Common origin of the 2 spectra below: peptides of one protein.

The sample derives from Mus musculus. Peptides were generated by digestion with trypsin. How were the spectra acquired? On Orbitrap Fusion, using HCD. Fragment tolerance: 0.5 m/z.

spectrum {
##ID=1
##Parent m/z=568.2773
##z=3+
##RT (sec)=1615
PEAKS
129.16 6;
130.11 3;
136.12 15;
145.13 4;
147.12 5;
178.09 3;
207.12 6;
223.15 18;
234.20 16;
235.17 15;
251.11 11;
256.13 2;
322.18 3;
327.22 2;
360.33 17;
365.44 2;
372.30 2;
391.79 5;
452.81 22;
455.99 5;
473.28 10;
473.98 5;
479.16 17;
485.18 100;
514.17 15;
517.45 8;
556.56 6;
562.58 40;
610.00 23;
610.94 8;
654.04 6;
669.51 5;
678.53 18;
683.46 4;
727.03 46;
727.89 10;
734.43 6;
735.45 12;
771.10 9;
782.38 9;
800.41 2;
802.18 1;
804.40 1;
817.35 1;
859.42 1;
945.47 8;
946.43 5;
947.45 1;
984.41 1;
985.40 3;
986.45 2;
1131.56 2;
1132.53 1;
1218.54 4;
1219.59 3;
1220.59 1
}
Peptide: YSPHSWPESRLESK 0.99
Fragment ions:
129.16  y1-H2O+
136.12  immonium Y
147.12  y1+
223.15  a2+
234.20  y2+
251.11  b2+
360.33  y6++
452.81  y11+++
473.28  y8++
479.16  y12-H2O+++
485.18  b4+
514.17  y13+++
562.58  prec-H2O+++
610.00  y10++
669.51  y11-H2O++
678.53  y11++
727.03  y12++
735.45  b12++
945.47  y8+
946.43  y8+ 13C
984.41  b8+
1131.56  y9+
1132.53  y9+ 13C
1218.54  y10+
1219.59  y10+ 13C

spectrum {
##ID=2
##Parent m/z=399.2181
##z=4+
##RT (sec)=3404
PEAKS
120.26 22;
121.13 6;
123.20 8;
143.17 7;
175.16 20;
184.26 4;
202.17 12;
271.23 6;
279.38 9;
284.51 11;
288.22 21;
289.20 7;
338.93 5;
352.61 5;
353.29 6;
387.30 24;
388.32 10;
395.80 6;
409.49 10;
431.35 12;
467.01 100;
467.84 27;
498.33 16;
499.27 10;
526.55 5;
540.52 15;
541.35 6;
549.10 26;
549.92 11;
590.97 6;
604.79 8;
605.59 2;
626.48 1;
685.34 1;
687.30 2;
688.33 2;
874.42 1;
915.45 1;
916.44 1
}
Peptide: REDRFLDFQVLR 0.99
Fragment ions:
120.26  immonium F
175.16  y1+
271.23  y2-NH3+
279.38  b4++
288.22  y2+
352.61  b5++
387.30  y3+
409.49  b6++
467.01  b7++
498.33  y4-NH3+
540.52  b8++
604.79  b9++
687.30  b5-NH3+

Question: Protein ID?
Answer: Melanoma-associated antigen E1 (Magee1, Q6PCZ4).

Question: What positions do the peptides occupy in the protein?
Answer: REDRFLDFQVLR (420-431), YSPHSWPESRLESK (696-709).

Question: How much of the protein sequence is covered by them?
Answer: 3% of the protein: 26 of 918 residues.